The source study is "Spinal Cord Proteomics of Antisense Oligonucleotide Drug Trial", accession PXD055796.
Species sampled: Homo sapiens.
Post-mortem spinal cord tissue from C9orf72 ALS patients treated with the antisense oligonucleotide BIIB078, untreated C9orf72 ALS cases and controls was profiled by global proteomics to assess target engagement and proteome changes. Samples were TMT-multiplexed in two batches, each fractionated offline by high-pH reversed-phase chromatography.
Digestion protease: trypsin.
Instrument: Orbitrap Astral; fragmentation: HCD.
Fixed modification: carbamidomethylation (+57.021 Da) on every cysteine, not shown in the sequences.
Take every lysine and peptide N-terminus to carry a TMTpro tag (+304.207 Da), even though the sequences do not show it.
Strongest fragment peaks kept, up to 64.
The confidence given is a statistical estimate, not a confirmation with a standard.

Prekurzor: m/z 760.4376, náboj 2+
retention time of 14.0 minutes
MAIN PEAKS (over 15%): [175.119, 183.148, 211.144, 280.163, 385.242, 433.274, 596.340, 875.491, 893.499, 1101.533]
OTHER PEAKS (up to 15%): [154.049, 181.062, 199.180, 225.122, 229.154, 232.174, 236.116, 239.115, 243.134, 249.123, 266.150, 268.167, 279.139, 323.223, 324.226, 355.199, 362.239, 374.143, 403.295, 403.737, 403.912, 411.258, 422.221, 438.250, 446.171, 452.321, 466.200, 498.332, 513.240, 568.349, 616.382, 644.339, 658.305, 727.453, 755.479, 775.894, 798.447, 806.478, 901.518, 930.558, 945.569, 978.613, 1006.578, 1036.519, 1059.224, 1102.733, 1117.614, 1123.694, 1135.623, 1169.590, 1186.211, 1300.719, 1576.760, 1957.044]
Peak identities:
385.242 y4
362.239 b1 +G
433.274 b2 +A
596.340 b3 +Y
806.478 b5 +PL
893.499 b6 +S
1006.578 b7 +I
1135.623 b8 +E
875.491 b6-H2O
1117.614 b8-H2O
568.349 a3
268.167 internal PIG
411.258 internal PLSI
Candidate: GAYPLSIEPIGV
Chance of being right: 0.99
PTMs: only the fixed ones
Chemical formula: C65[13C]7H115N13[15N]2O20
Precursor error: -0.8 ppm
Intensity explained: 36%
Backbone bonds with an ion: 7 of 11
From protein: Ceruloplasmin (CP, P00450)
Protein positions: 469-480
Order not shown by the fragments: P4-L5, P9-V12